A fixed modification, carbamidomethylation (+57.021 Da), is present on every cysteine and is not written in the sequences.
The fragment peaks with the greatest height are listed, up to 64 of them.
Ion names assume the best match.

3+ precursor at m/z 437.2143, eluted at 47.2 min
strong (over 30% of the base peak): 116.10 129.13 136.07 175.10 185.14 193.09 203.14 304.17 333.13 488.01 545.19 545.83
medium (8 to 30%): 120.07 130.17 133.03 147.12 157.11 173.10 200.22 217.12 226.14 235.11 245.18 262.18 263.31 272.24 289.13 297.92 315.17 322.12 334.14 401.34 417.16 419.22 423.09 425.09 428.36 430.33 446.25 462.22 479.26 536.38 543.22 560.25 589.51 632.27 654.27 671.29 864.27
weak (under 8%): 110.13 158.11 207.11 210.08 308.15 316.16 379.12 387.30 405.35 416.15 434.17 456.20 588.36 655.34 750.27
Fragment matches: [(120.07, "Imm-F"), (157.11, "y1-18"), (175.10, "y1"), (200.22, "b2"), (262.18, "y2"), (315.17, "b3"), (333.13, "y3"), (434.17, "a4"), (446.25, "y4"), (462.22, "b4"), (560.25, "y5"), (671.29, "y6-17"), (750.27, "b6"), (864.27, "b7")]
Candidate: AKDFCQNIASR, probability 0.99
Modified residues: only the fixed ones
Formula: C54H88N18O18S
Calculated mass: 1308.6245 Da
Bonds covered: 8 of 10
Organism: Mus musculus
Residues whose order the peaks leave open: A1-K2, C5-Q6

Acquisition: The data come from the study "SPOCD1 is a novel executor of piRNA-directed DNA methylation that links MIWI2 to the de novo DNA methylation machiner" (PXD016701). The specimen is from Mus musculus. Recorded for this sample: material: foetal testis; time: embryonic day 16.5; genotype: Spocd1 HA-tagged (Spocd1HA/+); treatment: benzonase; extract: anti-HA immunoprecipitation. Digestion was done with trypsin. Peptides were fragmented with HCD and the spectra were recorded on Orbitrap Fusion Lumos. Fragment masses are of low resolution, good to about 0.5 m/z.